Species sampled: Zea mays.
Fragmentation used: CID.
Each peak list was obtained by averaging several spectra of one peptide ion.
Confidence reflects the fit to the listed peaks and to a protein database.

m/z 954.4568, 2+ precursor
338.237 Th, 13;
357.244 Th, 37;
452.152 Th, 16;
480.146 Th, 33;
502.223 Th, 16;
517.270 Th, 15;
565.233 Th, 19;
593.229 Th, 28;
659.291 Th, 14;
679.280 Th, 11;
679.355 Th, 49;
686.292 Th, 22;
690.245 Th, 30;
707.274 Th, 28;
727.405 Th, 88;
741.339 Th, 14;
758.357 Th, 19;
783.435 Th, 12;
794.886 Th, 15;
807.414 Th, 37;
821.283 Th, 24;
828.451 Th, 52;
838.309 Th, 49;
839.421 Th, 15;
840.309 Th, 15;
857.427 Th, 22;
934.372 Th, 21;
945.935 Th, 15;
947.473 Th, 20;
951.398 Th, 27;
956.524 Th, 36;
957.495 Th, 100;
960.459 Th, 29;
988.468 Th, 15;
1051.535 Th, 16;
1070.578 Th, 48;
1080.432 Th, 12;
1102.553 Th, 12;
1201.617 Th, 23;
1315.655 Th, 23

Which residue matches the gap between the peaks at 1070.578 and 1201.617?
The difference is 131.039, which corresponds to methionine (M), residue mass 131.040.

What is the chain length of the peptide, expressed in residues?
A total of 16 residues.

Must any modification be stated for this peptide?
Yes, report carbamidomethylation on C4 and carbamidomethylation on C13.

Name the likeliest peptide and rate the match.
DGFC(cam)LNMIETPLC(cam)PLK
P(correct): 0.99

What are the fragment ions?
957.50 y8 | 727.41 y6 | 828.45 y7 | 838.31 b7 | 1070.58 y9 | 357.24 y3 | 480.15 b4 | 690.25 b6-NH3 | 707.27 b6 | 593.23 b5 | 951.40 b8 | 821.28 b7-NH3 | 1315.66 y11 | 1201.62 y10 | 934.37 b8-NH3 | 565.23 a5 | 452.15 a4 | 794.89 y13^2 | 517.27 y4 | 945.94 parent-NH3^2 | 1080.43 b9 | 679.28 a6

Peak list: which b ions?
b4, b5, b6, b7, b8 and b9.

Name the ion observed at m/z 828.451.
m/z 828.451 is due to y7, that is, the last 7 residues (TPLCPLK), charge 1+.

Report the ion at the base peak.
What appears at m/z 957.495 is y8, namely the last 8 residues (ETPLCPLK), charge 1+.

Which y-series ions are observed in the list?
y3, y4, y6, y7, y8, y9, y10, y11 and y13.